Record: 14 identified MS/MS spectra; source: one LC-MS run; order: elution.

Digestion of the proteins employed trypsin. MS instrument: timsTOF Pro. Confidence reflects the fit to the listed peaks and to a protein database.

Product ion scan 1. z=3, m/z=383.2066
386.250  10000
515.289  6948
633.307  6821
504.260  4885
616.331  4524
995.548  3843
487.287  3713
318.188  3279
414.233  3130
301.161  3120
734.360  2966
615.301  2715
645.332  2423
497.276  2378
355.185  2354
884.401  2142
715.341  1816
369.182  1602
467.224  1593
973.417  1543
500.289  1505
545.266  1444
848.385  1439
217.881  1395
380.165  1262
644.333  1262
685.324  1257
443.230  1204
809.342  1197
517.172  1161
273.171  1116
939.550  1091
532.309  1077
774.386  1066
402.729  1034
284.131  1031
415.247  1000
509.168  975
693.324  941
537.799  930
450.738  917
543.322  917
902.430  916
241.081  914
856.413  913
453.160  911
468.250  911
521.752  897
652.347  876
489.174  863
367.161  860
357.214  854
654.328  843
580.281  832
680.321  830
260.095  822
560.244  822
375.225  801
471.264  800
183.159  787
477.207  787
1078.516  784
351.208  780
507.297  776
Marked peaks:
y3 375.225
y4 504.260
y5 633.307
y6 734.360
b3 301.161
b5 515.289
b6 644.333
b8 902.430
y3-H2O 357.214
y5-H2O 615.301
b3-NH3 284.131
b5-H2O 497.276
b8-H2O 884.401
a3 273.171
Peptide candidates: {"SRGITEEEVK": "90%"}
Intensity explained: 33%
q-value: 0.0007
Measured neutral mass: 1146.598 Da

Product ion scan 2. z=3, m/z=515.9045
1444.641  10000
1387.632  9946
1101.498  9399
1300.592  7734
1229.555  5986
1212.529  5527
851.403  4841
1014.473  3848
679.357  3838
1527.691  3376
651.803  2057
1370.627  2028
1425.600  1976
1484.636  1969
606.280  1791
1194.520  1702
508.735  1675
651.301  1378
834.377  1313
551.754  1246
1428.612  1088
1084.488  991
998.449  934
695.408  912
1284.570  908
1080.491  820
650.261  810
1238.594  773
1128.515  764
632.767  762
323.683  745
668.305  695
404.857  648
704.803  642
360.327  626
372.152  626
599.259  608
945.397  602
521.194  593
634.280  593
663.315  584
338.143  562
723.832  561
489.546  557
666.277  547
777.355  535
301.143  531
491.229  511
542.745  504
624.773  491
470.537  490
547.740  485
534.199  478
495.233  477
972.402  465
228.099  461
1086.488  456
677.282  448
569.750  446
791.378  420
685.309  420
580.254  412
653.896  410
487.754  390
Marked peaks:
y5 679.357
y7 851.403
y8 1014.473
y9 1101.498
y10 1229.555
y11 1300.592
y12 1387.632
y13 1444.641
y6-NH3 777.355
y7-NH3 834.377
y9-NH3++ 542.745
y10-NH3 1212.529
y10-H2O++ 606.280
y12-H2O++ 685.309
b3-H2O 228.099
b7-H2O 677.282
Peptide candidates: {"TGSAQSYGDFNSRR": "99%"}
Intensity explained: 61%
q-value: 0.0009
Measured neutral mass: 1544.692 Da

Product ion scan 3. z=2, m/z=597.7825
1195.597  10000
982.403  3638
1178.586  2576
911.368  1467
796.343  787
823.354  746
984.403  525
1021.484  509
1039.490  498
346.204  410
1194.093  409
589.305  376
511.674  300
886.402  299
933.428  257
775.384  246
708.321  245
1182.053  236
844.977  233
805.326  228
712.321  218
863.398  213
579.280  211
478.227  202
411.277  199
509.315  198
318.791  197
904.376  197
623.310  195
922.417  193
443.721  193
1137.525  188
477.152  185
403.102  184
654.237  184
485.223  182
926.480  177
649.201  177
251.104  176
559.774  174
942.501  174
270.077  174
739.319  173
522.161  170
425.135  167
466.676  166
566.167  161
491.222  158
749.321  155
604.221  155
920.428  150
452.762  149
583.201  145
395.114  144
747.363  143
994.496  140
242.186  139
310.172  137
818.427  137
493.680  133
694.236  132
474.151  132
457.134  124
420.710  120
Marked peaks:
y3 346.204
y6 739.319
y7 796.343
y8 911.368
y9 982.403
Peptide candidates: {"VIADGDDYQAK": "99%"}
Intensity explained: 21%
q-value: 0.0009
Measured neutral mass: 1193.550 Da

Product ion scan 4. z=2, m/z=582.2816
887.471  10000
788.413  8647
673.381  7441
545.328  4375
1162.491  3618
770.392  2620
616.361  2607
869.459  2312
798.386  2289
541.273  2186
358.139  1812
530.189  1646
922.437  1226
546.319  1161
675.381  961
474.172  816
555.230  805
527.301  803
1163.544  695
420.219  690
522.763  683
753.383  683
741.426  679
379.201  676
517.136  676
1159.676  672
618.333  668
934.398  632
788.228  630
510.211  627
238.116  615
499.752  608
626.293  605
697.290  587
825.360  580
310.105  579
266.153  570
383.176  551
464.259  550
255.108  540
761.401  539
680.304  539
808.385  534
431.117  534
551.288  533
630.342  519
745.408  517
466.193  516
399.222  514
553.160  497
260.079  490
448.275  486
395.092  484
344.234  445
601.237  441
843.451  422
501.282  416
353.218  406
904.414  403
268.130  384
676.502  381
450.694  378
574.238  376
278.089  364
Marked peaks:
y4 448.275
y5 545.328
y6 616.361
y7 673.381
y8 788.413
y9 887.471
y8-H2O 770.392
y9-H2O 869.459
b3-H2O 358.139
b5-H2O 530.189
b6-H2O 601.237
internal PSTI 399.222
Peptide candidates: {"EM(+15.99)VDGAPSTIK": "99%"}
Intensity explained: 53%
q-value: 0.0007
Measured neutral mass: 1162.549 Da

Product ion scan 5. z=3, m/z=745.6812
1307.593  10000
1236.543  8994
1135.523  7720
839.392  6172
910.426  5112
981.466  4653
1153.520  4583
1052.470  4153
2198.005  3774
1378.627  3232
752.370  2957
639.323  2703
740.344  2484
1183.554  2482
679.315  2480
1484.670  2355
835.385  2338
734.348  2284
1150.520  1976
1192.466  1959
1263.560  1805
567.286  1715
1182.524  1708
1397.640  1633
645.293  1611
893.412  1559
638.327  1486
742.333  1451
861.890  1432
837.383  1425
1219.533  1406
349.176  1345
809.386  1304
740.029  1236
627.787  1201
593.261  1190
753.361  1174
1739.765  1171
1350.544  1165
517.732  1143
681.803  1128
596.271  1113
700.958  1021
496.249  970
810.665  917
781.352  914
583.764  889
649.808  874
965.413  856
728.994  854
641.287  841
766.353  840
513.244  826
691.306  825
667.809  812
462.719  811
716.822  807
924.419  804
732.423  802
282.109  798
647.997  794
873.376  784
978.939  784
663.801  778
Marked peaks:
y4 496.249
y5 567.286
y6 638.327
y7 752.370
y8 839.392
y9 910.426
y10 981.466
y12 1183.554
b6 679.315
b7 766.353
b8 837.383
b9 924.419
b9++ 462.719
b10 1052.470
b11 1153.520
b12++ 627.787
b15++ 742.333
b18 1739.765
y7-H2O 734.348
y9-NH3 893.412
y12-NH3++ 583.764
b10-H2O++ 517.732
b11-H2O 1135.523
b12-H2O 1236.543
b13-H2O 1307.593
b14-H2O 1378.627
b18-NH3++ 861.890
b20-NH3++ 978.939
a8 809.386
Peptide candidates: {"SNSRAYSASQTTAASNAAFSSR": "99%"}
Intensity explained: 64%
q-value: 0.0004
Measured neutral mass: 2234.022 Da

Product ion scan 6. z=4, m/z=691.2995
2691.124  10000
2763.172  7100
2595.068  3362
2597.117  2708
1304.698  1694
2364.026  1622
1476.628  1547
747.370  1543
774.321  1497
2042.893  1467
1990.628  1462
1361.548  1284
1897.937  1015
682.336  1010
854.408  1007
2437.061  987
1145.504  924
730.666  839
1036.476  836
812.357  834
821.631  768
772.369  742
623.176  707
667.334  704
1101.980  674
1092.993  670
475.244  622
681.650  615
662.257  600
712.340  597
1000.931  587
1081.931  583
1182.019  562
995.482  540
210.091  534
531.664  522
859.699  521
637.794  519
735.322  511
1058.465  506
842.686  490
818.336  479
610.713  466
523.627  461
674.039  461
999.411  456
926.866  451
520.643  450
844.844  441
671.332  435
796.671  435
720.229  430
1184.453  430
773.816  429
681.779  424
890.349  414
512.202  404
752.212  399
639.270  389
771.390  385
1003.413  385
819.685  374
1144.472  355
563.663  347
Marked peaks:
y9 1058.465
y10 1145.504
y19+++ 681.650
y20++ 1101.980
y21++ 1182.019
y24 2691.124
b6 720.229
b10++ 610.713
b14++ 773.816
b20++ 1081.931
y20-H2O++ 1092.993
Peptide candidates: {"APC(+57.02)AC(+57.02)C(+57.02)PSC(+57.02)RLGVGASC(+57.02)GIQHGVC(+57.02)K": "90%"}
Intensity explained: 24%
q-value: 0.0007
Measured neutral mass: 2761.169 Da

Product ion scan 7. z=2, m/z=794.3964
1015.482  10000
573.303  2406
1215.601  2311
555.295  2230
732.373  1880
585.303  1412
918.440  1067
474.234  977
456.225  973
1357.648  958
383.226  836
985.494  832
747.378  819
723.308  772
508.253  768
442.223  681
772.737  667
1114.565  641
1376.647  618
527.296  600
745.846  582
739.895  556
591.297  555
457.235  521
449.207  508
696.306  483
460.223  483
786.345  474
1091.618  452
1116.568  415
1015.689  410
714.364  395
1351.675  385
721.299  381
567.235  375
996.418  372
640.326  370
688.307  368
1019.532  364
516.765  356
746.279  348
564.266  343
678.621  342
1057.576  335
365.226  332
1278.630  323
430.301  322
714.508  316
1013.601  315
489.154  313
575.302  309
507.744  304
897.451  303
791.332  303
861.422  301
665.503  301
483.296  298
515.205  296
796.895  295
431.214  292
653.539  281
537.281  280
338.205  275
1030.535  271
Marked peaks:
y6 585.303
y7 732.373
y8 861.422
y8++ 431.214
y9 918.440
y10 1015.482
y10++ 508.253
y11 1114.565
y12 1215.601
y13++ 688.307
b4 474.234
b5 573.303
y13-H2O 1357.648
b4-H2O 456.225
b5-H2O 555.295
b9-H2O 985.494
Peptide candidates: {"VIC(+57.02)TVPGEFPGAGQR": "99%"}
Intensity explained: 58%
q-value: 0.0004
Measured neutral mass: 1586.778 Da

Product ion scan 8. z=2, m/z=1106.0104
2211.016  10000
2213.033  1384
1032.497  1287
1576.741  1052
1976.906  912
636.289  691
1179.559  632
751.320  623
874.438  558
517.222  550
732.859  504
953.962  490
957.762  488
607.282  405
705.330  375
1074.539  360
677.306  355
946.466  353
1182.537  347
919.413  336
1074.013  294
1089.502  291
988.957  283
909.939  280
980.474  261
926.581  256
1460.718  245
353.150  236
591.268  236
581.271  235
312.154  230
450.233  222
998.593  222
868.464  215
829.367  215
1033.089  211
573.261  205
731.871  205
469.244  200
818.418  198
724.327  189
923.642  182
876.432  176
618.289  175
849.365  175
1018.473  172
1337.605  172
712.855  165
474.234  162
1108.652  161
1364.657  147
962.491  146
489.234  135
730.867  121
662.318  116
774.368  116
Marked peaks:
y5 607.282
y8 874.438
y11 1179.559
y14 1460.718
y14++ 730.867
y18++ 909.939
y20 1976.906
y20++ 988.957
b7 636.289
b8 751.320
b10 919.413
b11 1032.497
b14 1337.605
y11-H2O++ 581.271
y20-NH3++ 980.474
b7-H2O 618.289
internal VDP 312.154
Peptide candidates: {"AYASSGVDPAIM(+15.99)GTGPIC(+57.02)ATQK": "90%"}
Intensity explained: 26%
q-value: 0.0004
Measured neutral mass: 2210.006 Da

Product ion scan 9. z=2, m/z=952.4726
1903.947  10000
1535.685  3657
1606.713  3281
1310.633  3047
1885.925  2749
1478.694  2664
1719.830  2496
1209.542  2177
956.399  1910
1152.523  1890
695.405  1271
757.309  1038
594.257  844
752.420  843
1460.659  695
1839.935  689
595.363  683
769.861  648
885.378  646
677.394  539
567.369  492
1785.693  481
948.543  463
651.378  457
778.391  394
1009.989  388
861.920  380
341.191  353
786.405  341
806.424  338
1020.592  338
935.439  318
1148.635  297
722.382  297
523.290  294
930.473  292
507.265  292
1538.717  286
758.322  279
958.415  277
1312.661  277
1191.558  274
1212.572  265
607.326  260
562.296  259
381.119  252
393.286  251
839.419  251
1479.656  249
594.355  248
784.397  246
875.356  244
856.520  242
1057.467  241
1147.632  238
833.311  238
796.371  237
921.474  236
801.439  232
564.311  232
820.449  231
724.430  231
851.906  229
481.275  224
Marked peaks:
y5 594.257
y6 757.309
y7 885.378
y8 956.399
y10 1152.523
y11 1209.542
y14 1478.694
y15 1535.685
y16 1606.713
y17 1719.830
b7 594.355
b8 695.405
b9 752.420
b11 948.543
b13 1147.632
y11-H2O 1191.558
y14-H2O 1460.659
y17-NH3++ 851.906
b8-H2O 677.394
a9 724.430
parent 1903.947
b13 iso1 1148.635
Peptide candidates: {"IALAGPATGPVAQYGDM(+15.99)QK": "99%"}
Intensity explained: 66%
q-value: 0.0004
Measured neutral mass: 1902.931 Da

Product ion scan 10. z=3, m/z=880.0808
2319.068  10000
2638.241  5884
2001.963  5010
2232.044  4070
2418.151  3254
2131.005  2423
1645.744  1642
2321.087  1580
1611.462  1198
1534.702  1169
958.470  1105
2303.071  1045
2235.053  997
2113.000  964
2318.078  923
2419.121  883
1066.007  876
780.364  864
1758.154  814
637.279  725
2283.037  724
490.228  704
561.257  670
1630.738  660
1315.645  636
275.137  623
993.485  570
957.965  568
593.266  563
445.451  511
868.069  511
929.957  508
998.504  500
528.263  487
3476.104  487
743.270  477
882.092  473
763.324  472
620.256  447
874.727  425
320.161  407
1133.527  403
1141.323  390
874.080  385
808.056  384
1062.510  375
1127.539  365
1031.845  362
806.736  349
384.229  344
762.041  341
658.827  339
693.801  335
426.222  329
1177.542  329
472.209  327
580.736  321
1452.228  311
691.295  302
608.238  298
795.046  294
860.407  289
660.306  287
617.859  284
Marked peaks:
y7++ 426.222
y8 998.504
y9++ 528.263
y11 1315.645
y14 1645.744
y17++ 957.965
y18 2001.963
y19 2131.005
y19++ 1066.007
y20 2232.044
y21 2319.068
y22 2418.151
b3 320.161
b6 637.279
b10 993.485
y19-H2O 2113.000
b5-H2O 490.228
b8-H2O 763.324
b11-H2O 1062.510
b12-H2O 1177.542
parent-H2O+++ 874.080
parent 2638.241
y17++ iso1 958.470
Peptide candidates: {"GYVSTESGVLSDQPYGFNTRFEGK": "90%"}
Intensity explained: 65%
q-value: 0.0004
Measured neutral mass: 2637.221 Da

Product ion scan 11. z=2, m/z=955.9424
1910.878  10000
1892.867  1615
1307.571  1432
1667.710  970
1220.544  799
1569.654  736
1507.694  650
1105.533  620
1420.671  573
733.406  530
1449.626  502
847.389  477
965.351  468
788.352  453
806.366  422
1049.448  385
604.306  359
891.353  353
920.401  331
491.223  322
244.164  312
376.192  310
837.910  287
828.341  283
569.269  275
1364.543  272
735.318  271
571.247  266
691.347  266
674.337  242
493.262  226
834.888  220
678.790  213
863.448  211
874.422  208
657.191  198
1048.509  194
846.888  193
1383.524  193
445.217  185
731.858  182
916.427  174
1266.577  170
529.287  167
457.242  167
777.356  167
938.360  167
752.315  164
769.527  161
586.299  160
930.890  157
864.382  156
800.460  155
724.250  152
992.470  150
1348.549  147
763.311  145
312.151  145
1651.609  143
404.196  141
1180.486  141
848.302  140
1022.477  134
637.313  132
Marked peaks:
y2 244.164
y6 733.406
y9 1048.509
y10 1105.533
y11 1220.544
y12 1307.571
y13 1420.671
y14 1507.694
y16++ 846.888
b4 404.196
b5 491.223
b6 604.306
b7 691.347
b8 806.366
b10 920.401
b11 1049.448
b16 1667.710
b6-H2O 586.299
b8-H2O 788.352
parent 1910.878
Peptide candidates: {"FAGQSLSDGGEEGFWVPK": "99%"}
Intensity explained: 63%
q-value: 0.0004
Measured neutral mass: 1909.870 Da

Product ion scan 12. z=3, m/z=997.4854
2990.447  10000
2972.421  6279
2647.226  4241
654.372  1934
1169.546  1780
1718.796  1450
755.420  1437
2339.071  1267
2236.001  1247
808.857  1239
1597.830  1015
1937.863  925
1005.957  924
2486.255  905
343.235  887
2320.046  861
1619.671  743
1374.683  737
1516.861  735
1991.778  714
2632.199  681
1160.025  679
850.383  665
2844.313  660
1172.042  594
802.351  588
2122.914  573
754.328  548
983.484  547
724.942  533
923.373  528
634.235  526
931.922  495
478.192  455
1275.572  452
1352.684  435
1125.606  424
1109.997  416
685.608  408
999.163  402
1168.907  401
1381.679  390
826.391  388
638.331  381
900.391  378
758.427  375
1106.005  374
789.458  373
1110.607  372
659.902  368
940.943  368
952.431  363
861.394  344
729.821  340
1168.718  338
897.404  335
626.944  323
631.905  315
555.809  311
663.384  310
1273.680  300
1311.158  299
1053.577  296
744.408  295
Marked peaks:
y3 343.235
y6 654.372
y7 755.420
y10 1053.577
y11 1110.607
y11++ 555.809
y12 1273.680
y14++ 744.408
y23 2486.255
b7 634.235
b16++ 808.857
b18++ 940.943
b19 1937.863
b21 2122.914
b22 2236.001
b28 2844.313
b17-H2O++ 850.383
b18-H2O++ 931.922
b22-NH3++ 1109.997
b23-NH3 2320.046
b23-H2O++ 1160.025
parent 2990.447
Peptide candidates: {"SGSGSEESSPRLEAELTYGANLTPDVPVK": "90%"}
Intensity explained: 44%
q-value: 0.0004
Measured neutral mass: 2989.434 Da

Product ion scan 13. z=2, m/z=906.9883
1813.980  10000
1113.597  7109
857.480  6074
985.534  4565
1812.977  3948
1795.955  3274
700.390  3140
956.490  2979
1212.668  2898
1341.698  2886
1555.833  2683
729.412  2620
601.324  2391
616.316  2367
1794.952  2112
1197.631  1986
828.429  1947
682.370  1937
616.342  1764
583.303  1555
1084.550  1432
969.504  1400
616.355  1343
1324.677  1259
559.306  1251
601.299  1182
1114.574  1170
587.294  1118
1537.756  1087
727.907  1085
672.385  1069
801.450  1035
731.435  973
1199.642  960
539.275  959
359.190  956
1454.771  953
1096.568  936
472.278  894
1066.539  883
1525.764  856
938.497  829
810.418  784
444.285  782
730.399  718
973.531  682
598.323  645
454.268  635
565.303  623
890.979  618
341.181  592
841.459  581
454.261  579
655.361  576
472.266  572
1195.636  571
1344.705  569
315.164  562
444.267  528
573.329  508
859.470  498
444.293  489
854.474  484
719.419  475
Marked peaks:
y4 444.293
y5 559.306
y6 616.342
y7 729.412
y8 857.480
y9 985.534
y10 1113.597
y11 1212.668
y12 1341.698
y13 1454.771
y13++ 727.907
y14 1555.833
b4 359.190
b5 472.278
b6 601.324
b7 700.390
b8 828.429
b9 956.490
b10 1084.550
b11 1197.631
b15 1525.764
y6-H2O 598.323
y10-NH3 1096.568
y11-NH3 1195.636
y12-NH3 1324.677
y16-H2O++ 854.474
b4-H2O 341.181
b5-H2O 454.268
b6-H2O 583.303
b7-H2O 682.370
b8-H2O 810.418
b9-H2O 938.497
b10-H2O 1066.539
a7 672.385
parent 1812.977
Peptide candidates: {"SGLTLEVQQQLGDGVIR": "99%"}
Intensity explained: 64%
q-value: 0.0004
Measured neutral mass: 1811.962 Da

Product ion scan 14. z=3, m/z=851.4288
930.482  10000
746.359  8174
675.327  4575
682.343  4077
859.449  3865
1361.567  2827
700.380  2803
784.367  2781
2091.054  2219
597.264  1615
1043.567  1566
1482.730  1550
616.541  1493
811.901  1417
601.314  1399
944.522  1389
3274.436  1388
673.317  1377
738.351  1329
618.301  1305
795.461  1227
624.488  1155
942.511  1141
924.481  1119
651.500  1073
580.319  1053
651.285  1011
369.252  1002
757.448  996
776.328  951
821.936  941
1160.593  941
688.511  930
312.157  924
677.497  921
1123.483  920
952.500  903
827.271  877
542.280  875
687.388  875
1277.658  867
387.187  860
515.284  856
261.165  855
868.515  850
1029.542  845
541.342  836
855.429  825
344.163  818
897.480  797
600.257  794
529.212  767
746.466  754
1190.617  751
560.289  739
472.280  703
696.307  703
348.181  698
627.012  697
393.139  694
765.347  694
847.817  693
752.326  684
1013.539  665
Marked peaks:
y5 560.289
y6 675.327
y7 746.359
y8 859.449
y9 930.482
y10 1043.567
y11 1190.617
y12 1277.658
b6 601.314
b7 700.380
b9 942.511
b10 1013.539
b11 1160.593
y5-H2O 542.280
b8-H2O 795.461
b9-H2O 924.481
internal GTEV 387.187
Peptide candidates: {"LGTEVTVLEAM(+15.99)DSFLALADQDVAK": "90%"}
Intensity explained: 44%
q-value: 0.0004
Measured neutral mass: 2551.265 Da